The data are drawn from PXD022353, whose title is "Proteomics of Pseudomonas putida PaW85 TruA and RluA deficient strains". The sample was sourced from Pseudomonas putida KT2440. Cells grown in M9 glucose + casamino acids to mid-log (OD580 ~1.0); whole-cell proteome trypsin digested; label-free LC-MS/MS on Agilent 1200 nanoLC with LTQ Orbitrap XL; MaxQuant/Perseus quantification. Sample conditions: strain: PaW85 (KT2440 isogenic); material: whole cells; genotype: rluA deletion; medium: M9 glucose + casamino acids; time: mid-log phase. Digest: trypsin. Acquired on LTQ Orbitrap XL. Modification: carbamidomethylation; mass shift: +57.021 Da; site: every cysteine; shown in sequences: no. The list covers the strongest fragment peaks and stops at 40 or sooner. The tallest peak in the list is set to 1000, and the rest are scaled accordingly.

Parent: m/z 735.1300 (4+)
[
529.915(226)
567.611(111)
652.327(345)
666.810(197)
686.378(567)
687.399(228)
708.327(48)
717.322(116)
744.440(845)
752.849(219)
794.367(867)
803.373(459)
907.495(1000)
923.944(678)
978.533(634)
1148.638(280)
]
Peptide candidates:
* RNPFHPFSSFDTATLAGLAYGQTVLAR, probability 90%
Chemical formula: C134H201N37O38
Calculated monoisotopic mass: 2936.4933 Da
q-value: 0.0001
Taxon: Pseudomonas putida
Ion assignments: 907.495 (y8), 794.367 (b14-H2O^2), 744.440 (y7), 923.944 (b17^2), 978.533 (y9), 803.373 (b14^2), 652.327 (b5), 1148.638 (y11), 752.849 (b13^2), 666.810 (b11^2), 708.327 (b12-H2O^2)